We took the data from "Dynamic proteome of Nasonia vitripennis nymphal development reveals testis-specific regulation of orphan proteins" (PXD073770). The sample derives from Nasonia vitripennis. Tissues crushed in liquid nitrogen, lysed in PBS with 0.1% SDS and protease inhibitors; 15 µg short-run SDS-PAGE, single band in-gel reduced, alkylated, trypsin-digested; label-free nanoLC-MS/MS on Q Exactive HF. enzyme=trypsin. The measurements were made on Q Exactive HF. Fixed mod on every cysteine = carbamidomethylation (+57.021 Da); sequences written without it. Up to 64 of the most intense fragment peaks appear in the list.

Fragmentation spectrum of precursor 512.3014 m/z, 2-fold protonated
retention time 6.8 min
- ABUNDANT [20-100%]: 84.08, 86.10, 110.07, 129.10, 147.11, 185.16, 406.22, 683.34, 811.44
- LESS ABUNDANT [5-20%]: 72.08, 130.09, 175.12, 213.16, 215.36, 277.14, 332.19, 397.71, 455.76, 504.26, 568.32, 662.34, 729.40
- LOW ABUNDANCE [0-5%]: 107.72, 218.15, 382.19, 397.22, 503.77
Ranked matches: {"LVKDVHNAK": "99%"}
Elemental formula: C45H78N14O13; Calculated mass: 1022.5873 Da; Error: +0.9 ppm; Intensity explained: 89%; Cleavages seen: 7 of 8; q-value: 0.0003; Neutral mass: 1022.588 Da
Explained peaks: 72.08 (V immonium), 84.08 (K-NH3 immonium), 86.10 (L/I immonium), 110.07 (H immonium), 129.10 (y1-H2O), 130.09 (y1-NH3), 147.11 (y1), 185.16 (a2), 213.16 (b2), 218.15 (y2), 332.19 (y3), 397.22 (y7-H2O++), 397.71 (y7-NH3++), 406.22 (y7++), 455.76 (y8++), 568.32 (y5), 683.34 (y6), 811.44 (y7)